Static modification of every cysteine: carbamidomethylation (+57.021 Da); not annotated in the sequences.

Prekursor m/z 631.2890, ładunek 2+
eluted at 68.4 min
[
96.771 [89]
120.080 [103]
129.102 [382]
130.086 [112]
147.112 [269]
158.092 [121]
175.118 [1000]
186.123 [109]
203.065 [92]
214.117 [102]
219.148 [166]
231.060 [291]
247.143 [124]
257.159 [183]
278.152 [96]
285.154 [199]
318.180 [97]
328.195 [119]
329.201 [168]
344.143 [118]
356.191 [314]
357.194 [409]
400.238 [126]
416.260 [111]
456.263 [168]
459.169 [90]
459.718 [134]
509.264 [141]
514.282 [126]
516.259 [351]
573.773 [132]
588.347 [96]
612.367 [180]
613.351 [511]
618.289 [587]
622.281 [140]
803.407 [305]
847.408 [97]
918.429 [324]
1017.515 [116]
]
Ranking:
  DDLDGKPDQMK, near certain
Modifications: none
Molecular formula: C51H84N14O21S
Monoisotopic mass: 1260.5656 Da
Explained intensity: 41%
Bond coverage: 7 of 10
Measured neutral mass: 1260.563 Da
Order taken from the database: G5-K6, P7-Q9
Peak annotations:
[
96.771 [89] "unassigned"
120.080 [103] "unassigned"
129.102 [382] "y1-18"
130.086 [112] "y1-17"
147.112 [269] "y1"
158.092 [121] "unassigned"
175.118 [1000] "unassigned"
186.123 [109] "unassigned"
203.065 [92] "a2"
214.117 [102] "unassigned"
219.148 [166] "unassigned"
231.060 [291] "b2"
247.143 [124] "unassigned"
257.159 [183] "unassigned"
278.152 [96] "y2"
285.154 [199] "unassigned"
318.180 [97] "unassigned"
328.195 [119] "unassigned"
329.201 [168] "unassigned"
344.143 [118] "b3"
356.191 [314] "unassigned"
357.194 [409] "unassigned"
400.238 [126] "unassigned"
416.260 [111] "unassigned"
456.263 [168] "unassigned"
459.169 [90] "b4"
459.718 [134] "y8(2+)"
509.264 [141] "unassigned"
514.282 [126] "unassigned"
516.259 [351] "y9(2+)"
573.773 [132] "y10(2+)"
588.347 [96] "unassigned"
612.367 [180] "unassigned"
613.351 [511] "unassigned"
618.289 [587] "y5"
622.281 [140] "prec-18(2+)"
803.407 [305] "y7"
847.408 [97] "unassigned"
918.429 [324] "y8"
1017.515 [116] "unassigned"
]

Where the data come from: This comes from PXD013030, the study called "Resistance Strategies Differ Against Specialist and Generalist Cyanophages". Experimental condition: organism: Synechococcus; treatment: cyanophage infection. Protein cleavage by trypsin. Data were collected with HCD fragmentation on Q Exactive.